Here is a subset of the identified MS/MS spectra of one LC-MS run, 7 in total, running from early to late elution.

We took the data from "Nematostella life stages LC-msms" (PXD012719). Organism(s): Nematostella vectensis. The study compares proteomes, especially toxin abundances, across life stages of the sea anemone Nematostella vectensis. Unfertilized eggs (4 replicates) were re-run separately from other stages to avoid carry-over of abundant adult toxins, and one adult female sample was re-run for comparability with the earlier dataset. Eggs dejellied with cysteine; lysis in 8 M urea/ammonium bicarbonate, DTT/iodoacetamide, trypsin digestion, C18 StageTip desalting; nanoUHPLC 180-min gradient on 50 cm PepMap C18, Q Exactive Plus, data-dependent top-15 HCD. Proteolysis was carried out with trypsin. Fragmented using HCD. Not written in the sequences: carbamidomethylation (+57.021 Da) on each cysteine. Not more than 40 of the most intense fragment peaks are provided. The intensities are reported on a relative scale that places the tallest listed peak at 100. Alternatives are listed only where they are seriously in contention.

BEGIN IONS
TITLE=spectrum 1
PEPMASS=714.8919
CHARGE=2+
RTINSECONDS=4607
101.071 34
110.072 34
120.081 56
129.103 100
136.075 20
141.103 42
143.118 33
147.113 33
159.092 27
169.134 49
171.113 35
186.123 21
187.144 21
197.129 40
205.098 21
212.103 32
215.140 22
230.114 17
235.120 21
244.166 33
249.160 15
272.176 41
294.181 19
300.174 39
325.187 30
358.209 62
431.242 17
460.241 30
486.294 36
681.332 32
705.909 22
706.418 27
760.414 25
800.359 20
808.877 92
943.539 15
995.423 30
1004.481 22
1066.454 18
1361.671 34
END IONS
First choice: AVEWELIKPTDK 0.90
Labelled peaks: 129.103 (y1-H2O), 143.118 (a2), 147.113 (y1), 159.092 (immonium W), 171.113 (b2), 460.241 (y4), 943.539 (y8)

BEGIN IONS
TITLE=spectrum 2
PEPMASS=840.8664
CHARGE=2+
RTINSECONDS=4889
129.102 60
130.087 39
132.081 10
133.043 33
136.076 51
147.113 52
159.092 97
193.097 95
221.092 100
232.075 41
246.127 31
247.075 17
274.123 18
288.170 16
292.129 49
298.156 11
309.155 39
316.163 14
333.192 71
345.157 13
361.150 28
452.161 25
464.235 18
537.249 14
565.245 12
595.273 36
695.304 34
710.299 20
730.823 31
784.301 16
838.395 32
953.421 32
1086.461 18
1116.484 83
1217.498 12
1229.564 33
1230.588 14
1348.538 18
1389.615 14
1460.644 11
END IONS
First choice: GYACIYDKDMMWK 0.99
Labelled peaks: 129.102 (y1-H2O), 130.087 (y1-NH3), 133.043 (immonium C(cam)), 136.076 (immonium Y), 147.113 (y1), 159.092 (immonium W), 193.097 (a2), 221.092 (b2), 232.075 (internal AC), 246.127 (internal CI-CO), 247.075 (internal DM), 274.123 (internal CI), 292.129 (b3), 316.163 (y2-NH3), 333.192 (y2), 345.157 (internal ACI), 452.161 (b4), 464.235 (y3), 537.249 (a5), 565.245 (b5), 595.273 (y4), 695.304 (y10 2+), 710.299 (y5), 730.823 (y11 2+), 838.395 (y6), 953.421 (y7), 1086.461 (b9), 1116.484 (y8), 1217.498 (b10), 1229.564 (y9), 1348.538 (b11), 1460.644 (y11)

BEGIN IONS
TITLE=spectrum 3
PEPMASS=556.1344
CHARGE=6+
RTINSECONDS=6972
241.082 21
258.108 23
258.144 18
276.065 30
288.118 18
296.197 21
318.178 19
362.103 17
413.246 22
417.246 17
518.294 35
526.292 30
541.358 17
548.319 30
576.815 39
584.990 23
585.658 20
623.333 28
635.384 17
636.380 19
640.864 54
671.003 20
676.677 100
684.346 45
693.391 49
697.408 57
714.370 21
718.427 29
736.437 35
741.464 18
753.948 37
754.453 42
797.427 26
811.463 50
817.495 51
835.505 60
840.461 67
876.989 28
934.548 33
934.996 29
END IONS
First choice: VTLAHLTVVQELCDMDLLKTPEHFPIRR 0.99
Labelled peaks: 258.108 (internal QE), 276.065 (internal CD), 296.197 (b3-H2O), 362.103 (internal DMD), 413.246 (y6 2+), 526.292 (y8 2+), 541.358 (y4), 576.815 (y9 2+), 584.990 (y14 3+), 623.333 (y15 3+), 635.384 (b6), 640.864 (y10 2+), 676.677 (y16 3+), 697.408 (y11 2+), 714.370 (y17 3+), 718.427 (b7-H2O), 736.437 (b7), 753.948 (y12 2+), 754.453 (y12 2+ isotope), 811.463 (y13 2+), 817.495 (b8-H2O), 835.505 (b8), 876.989 (y14 2+)

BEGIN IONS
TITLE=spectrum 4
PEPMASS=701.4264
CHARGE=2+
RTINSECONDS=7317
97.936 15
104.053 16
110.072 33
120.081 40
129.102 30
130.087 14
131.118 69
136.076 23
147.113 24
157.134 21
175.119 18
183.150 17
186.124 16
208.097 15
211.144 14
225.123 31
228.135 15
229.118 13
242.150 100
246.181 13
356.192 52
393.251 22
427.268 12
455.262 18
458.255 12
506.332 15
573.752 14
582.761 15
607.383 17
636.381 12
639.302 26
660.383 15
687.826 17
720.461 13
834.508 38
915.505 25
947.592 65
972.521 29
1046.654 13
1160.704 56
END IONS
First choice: LQNVLNLTLFVK 0.99
Labelled peaks: 120.081 (immonium F), 129.102 (y1-H2O), 130.087 (y1-NH3), 147.113 (y1), 225.123 (b2-NH3), 228.135 (internal LN), 242.150 (b2), 246.181 (y2), 356.192 (b3), 393.251 (y3), 427.268 (a4), 455.262 (b4), 506.332 (y4), 607.383 (y5), 720.461 (y6), 834.508 (y7), 947.592 (y8), 1046.654 (y9), 1160.704 (y10)

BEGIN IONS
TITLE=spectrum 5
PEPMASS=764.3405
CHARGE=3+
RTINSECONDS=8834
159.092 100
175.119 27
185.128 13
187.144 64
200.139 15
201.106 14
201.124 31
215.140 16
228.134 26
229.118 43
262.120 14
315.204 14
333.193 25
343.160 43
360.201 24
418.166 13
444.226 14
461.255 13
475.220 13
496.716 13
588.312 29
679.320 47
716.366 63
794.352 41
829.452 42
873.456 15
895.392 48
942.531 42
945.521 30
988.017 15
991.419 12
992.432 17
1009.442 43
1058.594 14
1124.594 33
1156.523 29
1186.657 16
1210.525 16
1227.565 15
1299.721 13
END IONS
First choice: DSGWLNDLYAFNTDSMQWK 0.90
Labelled peaks: 159.092 (immonium W), 333.193 (y2), 343.160 (internal LND), 444.226 (y3-NH3), 461.255 (y3), 496.716 (y8-NH3 2+), 679.320 (y5), 794.352 (y6), 895.392 (y7), 991.419 (y8-H2O), 992.432 (y8-NH3), 1009.442 (y8), 1156.523 (y9), 1210.525 (y10-NH3), 1227.565 (y10)

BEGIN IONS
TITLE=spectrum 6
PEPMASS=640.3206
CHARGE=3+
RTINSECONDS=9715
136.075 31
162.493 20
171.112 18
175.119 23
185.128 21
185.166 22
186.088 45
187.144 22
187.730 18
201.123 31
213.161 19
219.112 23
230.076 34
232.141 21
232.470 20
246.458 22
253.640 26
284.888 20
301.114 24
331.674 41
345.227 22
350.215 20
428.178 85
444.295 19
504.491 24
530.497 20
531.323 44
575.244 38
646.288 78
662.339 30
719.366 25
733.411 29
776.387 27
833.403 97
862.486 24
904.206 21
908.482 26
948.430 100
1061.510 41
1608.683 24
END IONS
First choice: (ac)-AGQEFALVLDGGGPWGFR 0.99
Labelled peaks: 175.119 (y1), 185.128 (internal AL), 185.166 (internal LV-CO), 186.088 (internal GQ), 213.161 (internal LV), 219.112 (internal FA), 230.076 (internal DGG), 331.674 (y5 2+), 428.178 (b4), 575.244 (b5), 646.288 (b6), 662.339 (y5), 719.366 (y6), 776.387 (y7), 833.403 (y8), 948.430 (y9), 1061.510 (y10)

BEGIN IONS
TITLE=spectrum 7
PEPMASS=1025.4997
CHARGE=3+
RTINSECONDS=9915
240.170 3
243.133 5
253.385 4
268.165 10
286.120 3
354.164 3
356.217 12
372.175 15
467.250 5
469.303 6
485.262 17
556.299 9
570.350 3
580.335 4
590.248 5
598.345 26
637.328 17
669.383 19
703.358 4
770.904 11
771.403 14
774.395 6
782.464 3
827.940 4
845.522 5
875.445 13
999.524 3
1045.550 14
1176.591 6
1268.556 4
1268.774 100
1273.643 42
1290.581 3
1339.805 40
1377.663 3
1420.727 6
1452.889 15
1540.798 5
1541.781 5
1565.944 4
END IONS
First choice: MEDTLWQGLTDMLPGLPMGITAENLAEK 0.90
Labelled peaks: 268.165 (internal LPG), 286.120 (internal PMG), 590.248 (b5), 637.328 (y12 2+), 703.358 (y6), 770.904 (y15 2+), 771.403 (y15 2+ isotope), 774.395 (y7), 875.445 (y8), 1045.550 (y10), 1176.591 (y11), 1273.643 (y12), 1540.798 (y15)